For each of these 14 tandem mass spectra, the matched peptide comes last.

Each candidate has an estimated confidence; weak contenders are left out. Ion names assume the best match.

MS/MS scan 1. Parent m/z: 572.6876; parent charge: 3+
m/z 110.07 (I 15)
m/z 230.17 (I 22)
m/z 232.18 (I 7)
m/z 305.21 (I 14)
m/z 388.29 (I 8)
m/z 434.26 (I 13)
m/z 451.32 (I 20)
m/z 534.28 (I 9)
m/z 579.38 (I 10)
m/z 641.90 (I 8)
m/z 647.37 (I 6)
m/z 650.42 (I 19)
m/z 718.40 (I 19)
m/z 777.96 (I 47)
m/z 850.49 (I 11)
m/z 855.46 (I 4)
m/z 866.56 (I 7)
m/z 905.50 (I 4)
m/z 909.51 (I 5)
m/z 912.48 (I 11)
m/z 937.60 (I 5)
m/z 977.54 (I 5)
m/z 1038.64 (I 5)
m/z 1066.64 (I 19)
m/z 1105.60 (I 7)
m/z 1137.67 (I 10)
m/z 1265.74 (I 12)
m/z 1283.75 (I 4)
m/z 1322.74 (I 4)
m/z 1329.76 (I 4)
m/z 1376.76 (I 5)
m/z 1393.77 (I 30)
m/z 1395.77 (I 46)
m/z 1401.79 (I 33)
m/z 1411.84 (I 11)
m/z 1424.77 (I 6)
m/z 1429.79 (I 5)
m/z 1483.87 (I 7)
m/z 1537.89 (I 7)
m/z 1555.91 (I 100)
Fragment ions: {"451.32": "y1+", "579.38": "y2+", "650.42": "y3+", "850.49": "y5+", "641.90": "y6++", "434.26": "b1+", "866.56": "b2+", "937.60": "b3+", "1066.64": "b4+", "1137.67": "b5+", "1265.74": "b6+", "1038.64": "a4+", "305.21": "whole tag"}
Sequences that fit:
1) (tmtpro)-EK(tmtpro)AEAQK(tmtpro), probability 99%
Mods: a TMTpro tag on the N-terminus, a TMTpro tag on K2 and a TMTpro tag on K7; Monoisotopic mass: 1715.0399 Da; Mass error: +0.6 ppm; Bond coverage: 6 of 6; Stretches of unproven order: none

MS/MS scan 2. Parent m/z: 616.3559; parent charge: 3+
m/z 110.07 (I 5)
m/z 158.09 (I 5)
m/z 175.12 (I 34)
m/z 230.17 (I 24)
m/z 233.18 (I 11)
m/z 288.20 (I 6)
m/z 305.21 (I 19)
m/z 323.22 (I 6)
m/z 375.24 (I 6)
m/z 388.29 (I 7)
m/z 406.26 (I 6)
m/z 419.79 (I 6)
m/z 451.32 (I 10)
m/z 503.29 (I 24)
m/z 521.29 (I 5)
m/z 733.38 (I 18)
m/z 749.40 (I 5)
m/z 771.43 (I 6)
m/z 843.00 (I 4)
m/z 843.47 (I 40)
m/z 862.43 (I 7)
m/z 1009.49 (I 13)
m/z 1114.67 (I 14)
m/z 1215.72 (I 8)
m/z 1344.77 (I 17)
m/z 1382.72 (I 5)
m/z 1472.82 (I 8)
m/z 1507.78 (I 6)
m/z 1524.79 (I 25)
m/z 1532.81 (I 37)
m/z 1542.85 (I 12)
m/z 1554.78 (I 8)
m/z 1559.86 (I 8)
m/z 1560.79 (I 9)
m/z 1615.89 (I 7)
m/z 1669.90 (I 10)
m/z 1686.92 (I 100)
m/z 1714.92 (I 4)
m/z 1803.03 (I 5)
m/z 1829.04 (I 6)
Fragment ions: {"175.12": "y1+", "288.20": "y2+", "375.24": "y3+", "503.29": "y4+", "733.38": "y6+", "862.43": "y7+", "1009.49": "y8+", "406.26": "b1+", "419.79": "b2++", "1114.67": "b4+", "1215.72": "b5+", "1344.77": "b6+", "1472.82": "b7+", "1559.86": "b8+", "158.09": "y1-NH3+", "771.43": "b8-H2O++", "305.21": "whole tag"}
Sequences that fit:
1) (tmtpro)-TK(tmtpro)FETEQSLR, probability 99%
Mods: a TMTpro tag on the N-terminus and a TMTpro tag on K2; Monoisotopic mass: 1846.0446 Da; Mass error: +0.7 ppm; Bond coverage: 9 of 9; Stretches of unproven order: none

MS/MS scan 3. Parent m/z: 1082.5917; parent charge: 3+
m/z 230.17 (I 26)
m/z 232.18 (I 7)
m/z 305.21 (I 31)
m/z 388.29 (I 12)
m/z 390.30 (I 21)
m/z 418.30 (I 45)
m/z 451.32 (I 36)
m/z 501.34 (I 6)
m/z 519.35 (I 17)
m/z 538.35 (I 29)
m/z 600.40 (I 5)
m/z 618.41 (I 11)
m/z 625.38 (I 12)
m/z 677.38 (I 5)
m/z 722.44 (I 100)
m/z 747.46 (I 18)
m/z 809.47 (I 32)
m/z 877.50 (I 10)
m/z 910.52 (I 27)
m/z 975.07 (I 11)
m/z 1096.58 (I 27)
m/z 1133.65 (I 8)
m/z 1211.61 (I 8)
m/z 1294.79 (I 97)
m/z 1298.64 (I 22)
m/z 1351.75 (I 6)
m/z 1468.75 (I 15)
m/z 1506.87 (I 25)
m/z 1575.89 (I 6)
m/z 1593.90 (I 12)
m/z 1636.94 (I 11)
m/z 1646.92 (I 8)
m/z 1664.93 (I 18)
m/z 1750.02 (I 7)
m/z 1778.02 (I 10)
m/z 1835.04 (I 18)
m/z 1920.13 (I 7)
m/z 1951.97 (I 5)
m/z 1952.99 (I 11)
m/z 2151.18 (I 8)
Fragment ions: {"451.32": "y1+", "538.35": "y2+", "625.38": "y3+", "722.44": "y4+", "809.47": "y5+", "910.52": "y6+", "1096.58": "y8+", "1211.61": "y9+", "1298.64": "y10+", "1468.75": "y12+", "1951.97": "y17+", "418.30": "b1+", "519.35": "b2+", "618.41": "b3+", "747.46": "b4+", "1294.79": "b6+", "1506.87": "b8+", "1593.90": "b9+", "1664.93": "b10+", "1778.02": "b11+", "1835.04": "b12+", "501.34": "b2-H2O+", "600.40": "b3-H2O+", "1575.89": "b9-H2O+", "1646.92": "b10-H2O+", "390.30": "a1+", "1636.94": "a10+", "1750.02": "a11+", "677.38": "internal EK(tmtpro)D", "305.21": "whole tag", "1952.99": "y17+ isotope"}
Sequences that fit:
1) (tmtpro)-ITVEK(tmtpro)DPDSALGISDGETSPSSK(tmtpro), probability 99%
Mods: a TMTpro tag on the N-terminus, a TMTpro tag on K5 and a TMTpro tag on K23; Monoisotopic mass: 3244.7496 Da; Mass error: +1.1 ppm; Bond coverage: 19 of 22; Stretches of unproven order: K5-D6, P7-D8, G16-E17

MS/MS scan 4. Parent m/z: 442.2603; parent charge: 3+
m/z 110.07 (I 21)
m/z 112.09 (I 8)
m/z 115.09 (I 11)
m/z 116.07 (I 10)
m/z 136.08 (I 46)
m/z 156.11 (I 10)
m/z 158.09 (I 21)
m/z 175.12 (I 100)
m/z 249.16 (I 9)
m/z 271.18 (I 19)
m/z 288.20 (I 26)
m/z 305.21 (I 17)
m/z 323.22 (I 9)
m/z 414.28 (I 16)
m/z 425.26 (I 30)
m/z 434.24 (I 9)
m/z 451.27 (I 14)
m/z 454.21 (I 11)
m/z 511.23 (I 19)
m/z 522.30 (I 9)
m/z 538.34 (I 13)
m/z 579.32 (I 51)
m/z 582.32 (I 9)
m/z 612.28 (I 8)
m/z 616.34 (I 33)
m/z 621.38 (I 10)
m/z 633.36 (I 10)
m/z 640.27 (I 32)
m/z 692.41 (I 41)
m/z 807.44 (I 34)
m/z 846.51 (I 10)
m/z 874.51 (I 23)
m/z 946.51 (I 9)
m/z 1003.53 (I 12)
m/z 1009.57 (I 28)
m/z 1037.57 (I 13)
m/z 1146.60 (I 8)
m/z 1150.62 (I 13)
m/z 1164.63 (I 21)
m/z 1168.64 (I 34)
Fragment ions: {"175.12": "y1+", "288.20": "y2+", "451.27": "y3+", "522.30": "y4+", "579.32": "y5+", "692.41": "y6+", "807.44": "y7+", "633.36": "b3+", "874.51": "b6+", "1037.57": "b7+", "158.09": "y1-NH3+", "271.18": "y2-NH3+", "434.24": "y3-NH3+", "946.51": "y8-NH3+", "616.34": "b3-NH3+", "846.51": "a6+", "1009.57": "a7+", "112.09": "imm R-NH3", "136.08": "imm Y", "305.21": "whole tag"}
Sequences that fit:
1) (tmtpro)-GRDLGAYLR, probability 99%
Mods: a TMTpro tag on the N-terminus; Monoisotopic mass: 1323.7584 Da; Mass error: +0.5 ppm; Bond coverage: 7 of 8; Stretches of unproven order: G1-R2

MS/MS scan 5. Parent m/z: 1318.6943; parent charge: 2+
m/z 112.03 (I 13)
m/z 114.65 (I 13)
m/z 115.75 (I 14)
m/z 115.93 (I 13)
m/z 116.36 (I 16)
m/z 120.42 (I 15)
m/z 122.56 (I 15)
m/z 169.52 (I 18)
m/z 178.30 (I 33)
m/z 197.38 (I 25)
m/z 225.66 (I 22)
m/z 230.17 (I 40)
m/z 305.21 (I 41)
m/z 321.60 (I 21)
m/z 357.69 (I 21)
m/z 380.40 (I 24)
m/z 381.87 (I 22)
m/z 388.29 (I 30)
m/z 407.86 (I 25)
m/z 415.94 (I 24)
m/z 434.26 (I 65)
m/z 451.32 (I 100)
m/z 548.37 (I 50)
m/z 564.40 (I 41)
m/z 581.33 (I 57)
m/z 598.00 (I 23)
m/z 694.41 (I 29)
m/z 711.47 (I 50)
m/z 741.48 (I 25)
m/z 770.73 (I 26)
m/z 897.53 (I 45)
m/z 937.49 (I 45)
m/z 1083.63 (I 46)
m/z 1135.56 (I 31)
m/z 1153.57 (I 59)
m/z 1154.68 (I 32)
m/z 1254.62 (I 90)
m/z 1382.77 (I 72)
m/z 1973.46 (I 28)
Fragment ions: {"451.32": "y1+", "564.40": "y2+", "711.47": "y3+", "897.53": "y5+", "1083.63": "y7+", "1154.68": "y8+", "1382.77": "y10+", "434.26": "b1+", "581.33": "b2+", "694.41": "b3+", "937.49": "b5+", "1153.57": "b7+", "1254.62": "b8+", "1135.56": "b7-H2O+", "305.21": "whole tag"}
Sequences that fit:
1) (tmtpro)-EFLNESETPMASVGEFLK(tmtpro), probability 99%
Mods: a TMTpro tag on the N-terminus and a TMTpro tag on K18; Monoisotopic mass: 2635.3701 Da; Mass error: +1.5 ppm; Bond coverage: 12 of 17; Stretches of unproven order: N4-E5, S6-E7, P9-M10, S12-V13, G14-E15

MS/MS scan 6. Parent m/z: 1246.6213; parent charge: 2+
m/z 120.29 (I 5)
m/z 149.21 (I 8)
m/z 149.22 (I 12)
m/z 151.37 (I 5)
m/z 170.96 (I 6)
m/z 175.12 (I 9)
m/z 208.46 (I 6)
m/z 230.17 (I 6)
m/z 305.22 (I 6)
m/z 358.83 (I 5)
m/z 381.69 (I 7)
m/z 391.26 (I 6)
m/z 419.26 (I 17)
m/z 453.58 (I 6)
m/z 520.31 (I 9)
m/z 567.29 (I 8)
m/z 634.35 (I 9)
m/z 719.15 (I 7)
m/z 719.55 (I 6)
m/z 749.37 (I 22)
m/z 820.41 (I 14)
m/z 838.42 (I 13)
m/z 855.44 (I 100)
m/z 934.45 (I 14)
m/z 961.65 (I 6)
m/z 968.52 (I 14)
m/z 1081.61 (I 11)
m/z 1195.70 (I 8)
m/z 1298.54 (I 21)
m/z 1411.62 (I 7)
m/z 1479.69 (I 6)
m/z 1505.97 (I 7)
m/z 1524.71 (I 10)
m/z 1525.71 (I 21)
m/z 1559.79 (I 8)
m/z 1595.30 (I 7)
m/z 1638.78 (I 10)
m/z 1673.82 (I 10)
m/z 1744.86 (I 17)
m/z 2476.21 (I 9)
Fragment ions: {"175.12": "y1+", "855.44": "y7+", "968.52": "y8+", "1081.61": "y9+", "419.26": "b1+", "520.31": "b2+", "634.35": "b3+", "749.37": "b4+", "820.41": "b5+", "934.45": "b6+", "1298.54": "b9+", "1411.62": "b10+", "1524.71": "b11+", "838.42": "y7-NH3+", "391.26": "a1+", "567.29": "internal PQNQV", "305.22": "whole tag"}
Sequences that fit:
1) [+304.2071]-NTNDANSC[+45.9877]QIIIPQNQVNR, probability 90%

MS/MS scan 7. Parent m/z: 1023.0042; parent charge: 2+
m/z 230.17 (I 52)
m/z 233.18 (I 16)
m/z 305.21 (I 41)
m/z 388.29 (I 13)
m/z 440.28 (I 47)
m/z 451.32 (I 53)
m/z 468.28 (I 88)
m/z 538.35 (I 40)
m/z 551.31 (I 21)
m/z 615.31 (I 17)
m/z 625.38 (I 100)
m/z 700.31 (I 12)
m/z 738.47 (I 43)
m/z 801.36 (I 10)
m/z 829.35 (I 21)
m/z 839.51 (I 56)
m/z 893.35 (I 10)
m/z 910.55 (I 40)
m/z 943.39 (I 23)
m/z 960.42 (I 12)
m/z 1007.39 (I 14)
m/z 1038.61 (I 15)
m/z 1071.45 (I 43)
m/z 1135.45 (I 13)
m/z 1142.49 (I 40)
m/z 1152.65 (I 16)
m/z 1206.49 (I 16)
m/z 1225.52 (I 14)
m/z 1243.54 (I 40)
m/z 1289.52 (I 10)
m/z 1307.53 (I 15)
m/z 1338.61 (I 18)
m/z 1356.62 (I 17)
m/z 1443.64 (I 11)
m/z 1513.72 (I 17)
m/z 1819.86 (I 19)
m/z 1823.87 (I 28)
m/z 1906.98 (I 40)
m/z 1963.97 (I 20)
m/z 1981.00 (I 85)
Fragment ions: {"451.32": "y1+", "538.35": "y2+", "625.38": "y3+", "738.47": "y4+", "839.51": "y5+", "910.55": "y6+", "1038.61": "y7+", "1152.65": "y8+", "468.28": "b1+", "615.31": "b2+", "893.35": "b4+", "1007.39": "b5+", "1135.45": "b6+", "1206.49": "b7+", "1307.53": "b8+", "1513.72": "y11-CH4SO+", "551.31": "b2-CH4SO+", "700.31": "b3-CH4SO+", "829.35": "b4-CH4SO+", "943.39": "b5-CH4SO+", "1071.45": "b6-CH4SO+", "1142.49": "b7-CH4SO+", "1243.54": "b8-CH4SO+", "1289.52": "b8-H2O+", "1356.62": "b9-CH4SO+", "440.28": "a1+", "305.21": "whole tag"}
Sequences that fit:
1) [+304.2071]-YM[+15.9949]C[+45.9877]ENQATISSK[+304.2071], probability 90%

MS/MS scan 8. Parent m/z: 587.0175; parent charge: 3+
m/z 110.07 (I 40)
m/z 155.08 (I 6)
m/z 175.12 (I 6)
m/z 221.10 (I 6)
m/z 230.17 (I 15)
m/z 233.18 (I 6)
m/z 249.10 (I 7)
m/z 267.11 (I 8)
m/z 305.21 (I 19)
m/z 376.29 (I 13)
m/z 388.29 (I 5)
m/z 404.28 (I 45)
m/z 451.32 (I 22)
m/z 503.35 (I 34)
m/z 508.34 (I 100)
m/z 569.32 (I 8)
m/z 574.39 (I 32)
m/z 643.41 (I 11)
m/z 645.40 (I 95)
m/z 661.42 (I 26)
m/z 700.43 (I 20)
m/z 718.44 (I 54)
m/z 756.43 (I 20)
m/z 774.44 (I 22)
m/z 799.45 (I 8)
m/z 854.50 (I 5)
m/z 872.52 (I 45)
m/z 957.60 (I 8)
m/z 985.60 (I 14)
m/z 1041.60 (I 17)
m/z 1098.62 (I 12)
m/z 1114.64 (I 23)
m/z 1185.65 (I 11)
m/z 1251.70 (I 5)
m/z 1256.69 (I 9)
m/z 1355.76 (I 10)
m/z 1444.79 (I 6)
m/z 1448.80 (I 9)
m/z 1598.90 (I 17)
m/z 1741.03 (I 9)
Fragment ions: {"451.32": "y1+", "508.34": "y2+", "645.40": "y3+", "774.44": "y4+", "1041.60": "y7+", "1098.62": "y8+", "1185.65": "y9+", "1256.69": "y10+", "1355.76": "y11+", "404.28": "b1+", "503.35": "b2+", "574.39": "b3+", "661.42": "b4+", "718.44": "b5+", "872.52": "b7+", "985.60": "b8+", "1114.64": "b9+", "1251.70": "b10+", "756.43": "y4-H2O+", "643.41": "b4-H2O+", "700.43": "b5-H2O+", "854.50": "b7-H2O+", "376.29": "a1+", "957.60": "a8+", "155.08": "internal GP", "249.10": "internal EH-H2O", "267.11": "internal EH", "110.07": "imm H", "305.21": "whole tag"}
Sequences that fit:
1) (tmtpro)-VVASGPGLEHGK(tmtpro), probability 99%
Mods: a TMTpro tag on the N-terminus and a TMTpro tag on K12; Monoisotopic mass: 1758.0285 Da; Mass error: +1.2 ppm; Bond coverage: 10 of 11; Stretches of unproven order: P6-G7

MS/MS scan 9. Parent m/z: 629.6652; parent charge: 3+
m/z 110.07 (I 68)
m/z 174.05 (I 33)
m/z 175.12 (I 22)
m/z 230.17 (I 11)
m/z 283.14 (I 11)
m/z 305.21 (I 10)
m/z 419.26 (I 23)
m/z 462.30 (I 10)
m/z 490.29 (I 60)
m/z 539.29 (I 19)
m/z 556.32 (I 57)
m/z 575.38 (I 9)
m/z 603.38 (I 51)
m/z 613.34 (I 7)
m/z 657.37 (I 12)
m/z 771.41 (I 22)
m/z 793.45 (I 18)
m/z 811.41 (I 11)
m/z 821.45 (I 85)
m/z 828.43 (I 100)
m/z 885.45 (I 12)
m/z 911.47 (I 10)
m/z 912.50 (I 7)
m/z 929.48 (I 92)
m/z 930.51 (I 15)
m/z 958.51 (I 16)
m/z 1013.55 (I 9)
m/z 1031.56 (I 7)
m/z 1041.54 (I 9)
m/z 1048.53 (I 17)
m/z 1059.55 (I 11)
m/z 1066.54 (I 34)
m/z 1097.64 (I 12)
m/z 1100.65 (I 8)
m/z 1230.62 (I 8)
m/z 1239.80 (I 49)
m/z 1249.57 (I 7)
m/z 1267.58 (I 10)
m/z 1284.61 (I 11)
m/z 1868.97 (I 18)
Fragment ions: {"175.12": "y1+", "1284.61": "y11+", "419.26": "b1+", "490.29": "b2+", "603.38": "b3+", "1267.58": "y11-NH3+", "462.30": "a2+", "575.38": "a3+", "110.07": "imm H", "305.21": "whole tag"}
Sequences that fit:
1) (tmtpro)-NALWHTGNTEGQVR, probability 90%
Mods: a TMTpro tag on the N-terminus; Monoisotopic mass: 1885.9719 Da; Mass error: +1.0 ppm; Bond coverage: 4 of 13; Stretches of unproven order: W4-V13

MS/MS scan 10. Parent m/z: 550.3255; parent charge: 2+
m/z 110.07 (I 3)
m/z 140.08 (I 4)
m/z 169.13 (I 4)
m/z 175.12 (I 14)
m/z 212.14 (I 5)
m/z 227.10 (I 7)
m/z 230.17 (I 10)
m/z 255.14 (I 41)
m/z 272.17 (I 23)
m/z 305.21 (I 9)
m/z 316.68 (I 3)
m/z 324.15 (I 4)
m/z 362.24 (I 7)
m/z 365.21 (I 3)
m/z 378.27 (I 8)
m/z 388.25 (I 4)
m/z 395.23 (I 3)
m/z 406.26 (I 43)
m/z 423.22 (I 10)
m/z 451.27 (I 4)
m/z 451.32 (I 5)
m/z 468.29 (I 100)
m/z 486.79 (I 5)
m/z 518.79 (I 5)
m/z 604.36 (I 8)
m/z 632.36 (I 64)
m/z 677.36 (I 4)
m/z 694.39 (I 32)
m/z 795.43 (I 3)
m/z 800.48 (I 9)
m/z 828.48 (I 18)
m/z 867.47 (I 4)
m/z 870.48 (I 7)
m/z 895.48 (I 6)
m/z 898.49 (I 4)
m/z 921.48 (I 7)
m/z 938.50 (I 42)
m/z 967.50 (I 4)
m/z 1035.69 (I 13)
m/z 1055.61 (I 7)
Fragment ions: {"175.12": "y1+", "272.17": "y2+", "468.29": "y4+", "694.39": "y6+", "406.26": "b1+", "632.36": "b3+", "828.48": "b5+", "255.14": "y2-NH3+", "451.27": "y4-NH3+", "677.36": "y6-NH3+", "378.27": "a1+", "604.36": "a3+", "800.48": "a5+", "227.10": "internal PE", "324.15": "internal PEP", "423.22": "internal PEPV", "305.21": "whole tag"}
Sequences that fit:
1) (tmtpro)-TPEPVPR, probability 98%
Mods: a TMTpro tag on the N-terminus; Monoisotopic mass: 1098.6358 Da; Mass error: +0.6 ppm; Bond coverage: 4 of 6; Stretches of unproven order: P2-E3, P4-V5

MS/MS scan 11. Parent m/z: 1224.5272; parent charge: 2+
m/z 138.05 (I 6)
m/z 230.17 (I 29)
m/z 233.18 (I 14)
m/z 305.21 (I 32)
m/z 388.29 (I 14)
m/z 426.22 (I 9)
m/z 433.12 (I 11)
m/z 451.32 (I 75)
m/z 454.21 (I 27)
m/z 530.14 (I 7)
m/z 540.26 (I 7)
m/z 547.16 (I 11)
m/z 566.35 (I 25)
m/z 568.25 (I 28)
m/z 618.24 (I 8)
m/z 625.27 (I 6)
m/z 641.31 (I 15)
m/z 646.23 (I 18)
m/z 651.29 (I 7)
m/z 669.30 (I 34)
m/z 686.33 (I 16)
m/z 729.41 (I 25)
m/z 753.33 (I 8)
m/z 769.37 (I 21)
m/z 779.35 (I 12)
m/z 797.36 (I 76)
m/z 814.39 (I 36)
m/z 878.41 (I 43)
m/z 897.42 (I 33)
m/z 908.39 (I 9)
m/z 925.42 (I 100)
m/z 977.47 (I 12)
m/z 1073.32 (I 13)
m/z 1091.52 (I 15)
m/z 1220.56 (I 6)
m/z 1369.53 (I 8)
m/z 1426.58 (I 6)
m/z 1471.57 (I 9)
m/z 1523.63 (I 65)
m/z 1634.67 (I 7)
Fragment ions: {"451.32": "y1+", "566.35": "y2+", "729.41": "y3+", "878.41": "y4+", "977.47": "y5+", "1091.52": "y6+", "1220.56": "y7+", "1426.58": "y9+", "1523.63": "y10+", "454.21": "b1+", "568.25": "b2+", "669.30": "b3+", "797.36": "b4+", "925.42": "b5+", "1471.57": "b10+", "1634.67": "y11-NH3+", "651.29": "b3-H2O+", "779.35": "b4-H2O+", "908.39": "b5-NH3+", "426.22": "a1+", "540.26": "a2+", "641.31": "a3+", "769.37": "a4+", "897.42": "a5+", "433.12": "internal PGC[+45.9877]E", "547.16": "internal PGC[+45.9877]EN", "646.23": "internal PGC[+45.9877]ENV", "305.21": "whole tag"}
Sequences that fit:
1) [+304.2071]-C[+45.9877]NTQQPGC[+45.9877]ENVC[+45.9877]YDK[+304.2071], probability 90%

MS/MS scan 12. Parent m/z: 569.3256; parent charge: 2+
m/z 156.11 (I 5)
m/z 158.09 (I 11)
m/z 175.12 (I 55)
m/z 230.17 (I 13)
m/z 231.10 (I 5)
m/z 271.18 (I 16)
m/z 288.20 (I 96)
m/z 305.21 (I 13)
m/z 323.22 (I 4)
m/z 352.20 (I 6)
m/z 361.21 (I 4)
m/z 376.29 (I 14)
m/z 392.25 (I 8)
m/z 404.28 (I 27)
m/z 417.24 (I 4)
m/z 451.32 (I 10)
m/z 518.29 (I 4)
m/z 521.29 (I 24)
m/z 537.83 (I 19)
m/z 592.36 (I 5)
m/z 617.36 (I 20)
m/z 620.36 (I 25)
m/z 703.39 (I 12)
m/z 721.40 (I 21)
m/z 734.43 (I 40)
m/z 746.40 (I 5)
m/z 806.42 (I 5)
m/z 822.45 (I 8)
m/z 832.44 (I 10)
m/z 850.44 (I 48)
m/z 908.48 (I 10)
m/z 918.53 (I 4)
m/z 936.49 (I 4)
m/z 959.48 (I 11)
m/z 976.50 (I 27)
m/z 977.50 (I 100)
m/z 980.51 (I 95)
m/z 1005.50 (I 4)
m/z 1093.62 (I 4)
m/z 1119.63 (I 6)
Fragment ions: {"175.12": "y1+", "288.20": "y2+", "417.24": "y3+", "518.29": "y4+", "617.36": "y5+", "746.40": "y6+", "392.25": "b1+", "521.29": "b2+", "620.36": "b3+", "721.40": "b4+", "850.44": "b5+", "158.09": "y1-NH3+", "271.18": "y2-NH3+", "703.39": "b4-H2O+", "832.44": "b5-H2O+", "592.36": "a3+", "822.45": "a5+", "231.10": "internal TE", "305.21": "whole tag"}
Sequences that fit:
1) (tmtpro)-SEVTELR, probability 99%
Mods: a TMTpro tag on the N-terminus; Monoisotopic mass: 1136.6362 Da; Mass error: +0.4 ppm; Bond coverage: 6 of 6; Stretches of unproven order: none

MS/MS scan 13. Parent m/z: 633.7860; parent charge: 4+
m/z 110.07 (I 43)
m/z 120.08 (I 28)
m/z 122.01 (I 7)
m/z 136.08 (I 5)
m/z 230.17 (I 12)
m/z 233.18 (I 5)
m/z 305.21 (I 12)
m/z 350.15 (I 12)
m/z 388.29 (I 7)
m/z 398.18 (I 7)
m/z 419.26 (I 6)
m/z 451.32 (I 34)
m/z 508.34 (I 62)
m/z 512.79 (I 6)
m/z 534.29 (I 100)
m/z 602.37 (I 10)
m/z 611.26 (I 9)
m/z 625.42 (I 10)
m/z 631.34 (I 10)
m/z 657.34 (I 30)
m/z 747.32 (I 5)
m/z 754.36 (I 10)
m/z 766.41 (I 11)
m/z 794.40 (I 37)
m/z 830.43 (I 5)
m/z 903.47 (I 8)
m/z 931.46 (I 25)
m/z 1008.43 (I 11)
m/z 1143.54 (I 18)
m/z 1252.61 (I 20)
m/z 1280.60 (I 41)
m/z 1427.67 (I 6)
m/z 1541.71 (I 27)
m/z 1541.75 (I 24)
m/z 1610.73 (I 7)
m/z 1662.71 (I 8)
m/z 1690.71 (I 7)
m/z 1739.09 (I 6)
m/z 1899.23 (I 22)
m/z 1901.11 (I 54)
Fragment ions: {"451.32": "y1+", "508.34": "y2+", "657.34": "y3+", "419.26": "b1+", "534.29": "b2+", "631.34": "b3+", "794.40": "b4+", "931.46": "b5+", "1143.54": "b7+", "1280.60": "b8+", "1427.67": "b9+", "1541.71": "b10+", "1690.71": "b11+", "754.36": "y4-NH3+", "766.41": "a4+", "903.47": "a5+", "1252.61": "a8+", "1662.71": "a11+", "350.15": "internal HPD", "398.18": "internal PYH", "611.26": "internal PDHFN", "747.32": "internal PYHPDH", "110.07": "imm H", "120.08": "imm F", "136.08": "imm Y", "305.21": "whole tag"}
Sequences that fit:
1) [+304.2071]-NDPYHPDHFNC[+45.9877]ANC[+45.9877]GK[+304.2071], probability 90%

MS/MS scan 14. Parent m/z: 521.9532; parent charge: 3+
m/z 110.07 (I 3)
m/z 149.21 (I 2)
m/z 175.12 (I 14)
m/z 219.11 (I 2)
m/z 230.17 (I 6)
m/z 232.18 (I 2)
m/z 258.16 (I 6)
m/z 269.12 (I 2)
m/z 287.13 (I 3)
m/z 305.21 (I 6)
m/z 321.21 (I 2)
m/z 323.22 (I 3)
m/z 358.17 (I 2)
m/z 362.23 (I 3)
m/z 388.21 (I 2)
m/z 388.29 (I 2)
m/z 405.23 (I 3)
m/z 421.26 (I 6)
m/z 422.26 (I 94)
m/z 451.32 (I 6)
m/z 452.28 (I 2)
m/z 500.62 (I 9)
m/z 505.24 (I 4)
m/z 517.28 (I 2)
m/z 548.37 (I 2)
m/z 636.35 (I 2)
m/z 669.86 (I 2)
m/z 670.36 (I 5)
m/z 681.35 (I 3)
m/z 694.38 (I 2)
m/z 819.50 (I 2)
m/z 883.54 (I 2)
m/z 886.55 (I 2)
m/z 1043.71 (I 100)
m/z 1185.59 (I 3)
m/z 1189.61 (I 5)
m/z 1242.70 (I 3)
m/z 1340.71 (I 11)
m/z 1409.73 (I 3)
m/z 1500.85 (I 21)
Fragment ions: {"175.12": "y1+", "452.28": "b1+", "681.35": "b3+", "1242.70": "b5+", "258.16": "y2-CH4SO+", "819.50": "y4-CH4SO+", "500.62": "prec-CH4SO+++", "305.21": "whole tag"}
Sequences that fit:
1) (tmtpro)-FNDK(tmtpro)EM(ox)R, probability 90%
Mods: a TMTpro tag on the N-terminus, a TMTpro tag on K4 and oxidation on M6; Monoisotopic mass: 1562.8372 Da; Mass error: +0.4 ppm; Bond coverage: 4 of 6; Stretches of unproven order: N2-D3, K4-E5

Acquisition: The sample is from Mus musculus. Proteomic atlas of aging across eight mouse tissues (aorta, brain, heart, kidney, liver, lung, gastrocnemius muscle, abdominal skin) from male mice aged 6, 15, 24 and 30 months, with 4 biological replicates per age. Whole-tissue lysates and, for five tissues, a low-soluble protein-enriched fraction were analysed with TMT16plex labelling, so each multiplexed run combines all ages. Digested with trypsin. The measurements were made on Orbitrap Fusion Lumos.